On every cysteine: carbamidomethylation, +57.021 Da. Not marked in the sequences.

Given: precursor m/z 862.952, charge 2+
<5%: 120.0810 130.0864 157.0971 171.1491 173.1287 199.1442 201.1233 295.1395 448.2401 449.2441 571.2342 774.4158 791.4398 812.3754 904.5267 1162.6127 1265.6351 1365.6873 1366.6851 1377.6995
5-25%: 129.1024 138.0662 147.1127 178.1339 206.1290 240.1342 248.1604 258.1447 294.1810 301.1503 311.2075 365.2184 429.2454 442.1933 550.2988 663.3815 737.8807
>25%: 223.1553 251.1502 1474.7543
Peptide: HLPSQEELQLGQAFK
Chance of being right: 0.99
PTMs: none | Formula: C77H121N21O24 | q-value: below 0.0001 | Source protein: Thioredoxin (VSAL_I0804, B6EHI9) | Residues: 109-123 | Residues whose order the peaks leave open: H1-L2, S4-Q5, G11-Q12
Fragment annotation:
ion	m/z
imm(F)	120.0810
y1-H2O	129.1024
y1-NH3	130.0864
y1	147.1127
a2	223.1553
b2	251.1502
y2	294.1810
y3	365.2184
internal-PSQE	442.1933
y5	550.2988
internal-PSQEE	571.2342
y6	663.3815
y13(2+)	737.8807
y7-NH3	774.4158
y7	791.4398
y8	904.5267
y10	1162.6127
y12	1377.6995
y13	1474.7543

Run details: Biological source: Aliivibrio salmonicida LFI1238. Sample details: strain: LFI1238; medium: minimal medium with 1% beta-chitin as sole carbon source; time: mid-exponential phase. The peptides come from proteins digested with trypsin. Setup: Q Exactive, HCD.